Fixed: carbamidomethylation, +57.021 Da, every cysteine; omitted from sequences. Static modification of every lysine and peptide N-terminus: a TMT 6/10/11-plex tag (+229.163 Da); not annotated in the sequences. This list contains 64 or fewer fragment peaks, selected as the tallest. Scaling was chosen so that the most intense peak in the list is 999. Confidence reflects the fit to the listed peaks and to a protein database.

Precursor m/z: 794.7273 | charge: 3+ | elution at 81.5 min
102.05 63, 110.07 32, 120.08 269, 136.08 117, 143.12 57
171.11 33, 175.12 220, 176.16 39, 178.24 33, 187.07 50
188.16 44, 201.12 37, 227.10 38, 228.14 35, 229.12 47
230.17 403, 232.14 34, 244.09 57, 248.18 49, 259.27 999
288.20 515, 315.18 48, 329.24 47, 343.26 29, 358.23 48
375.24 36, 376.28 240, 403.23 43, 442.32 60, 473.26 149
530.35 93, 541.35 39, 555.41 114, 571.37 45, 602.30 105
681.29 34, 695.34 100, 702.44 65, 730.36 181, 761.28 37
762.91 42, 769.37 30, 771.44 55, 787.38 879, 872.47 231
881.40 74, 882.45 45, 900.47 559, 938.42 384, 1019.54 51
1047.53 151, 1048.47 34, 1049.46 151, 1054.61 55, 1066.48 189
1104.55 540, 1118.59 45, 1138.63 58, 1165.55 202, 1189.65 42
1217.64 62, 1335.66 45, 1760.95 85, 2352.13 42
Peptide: QDEQGLFGIVQGGEYEDLR 99%
Modifications: only the fixed ones; Mass error: -4.3 ppm; Source protein: Queuine tRNA-ribosyltransferase (tgt, O32053); Taxon: Bacillus subtilis
Labelled peaks:
* 787.38 = b5
* 900.47 = b6
* 1104.55 = b8
* 288.20 = y2
* 230.17 = tag ion
* 938.42 = y8
* 120.08 = Imm-F
* 872.47 = a6
* 175.12 = y1
* 1165.55 = y10
* 1066.48 = y9
* 730.36 = b4
* 1047.53 = b7
* 1049.46 = y9-NH3
* 473.26 = b2
* 136.08 = Imm-Y
* 602.30 = b3
* 695.34 = y5
* 881.40 = y7
* 102.05 = Imm-E
* 1217.64 = b9
* 143.12 = internal-GL-CO
* 244.09 = internal-GGE
* 1019.54 = a7
* 187.07 = internal-GE
* 358.23 = b1
* 229.12 = internal-DL
* 882.45 = b6-H2O
* 1335.66 = y12
* 403.23 = y3
* 1189.65 = a9
* 201.12 = internal-DL-CO
* 228.14 = internal-VQ
* 1048.47 = y9-H2O
* 171.11 = internal-GL
* 769.37 = b5-H2O

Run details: Taxonomy: Bacillus subtilis PY79. Recorded for this sample: strain: PY79; material: mature spores; extract: high pH reversed-phase peptide fraction; fraction: 1. Peptides were produced with trypsin as the protease. Instrument for these spectra: Orbitrap Fusion.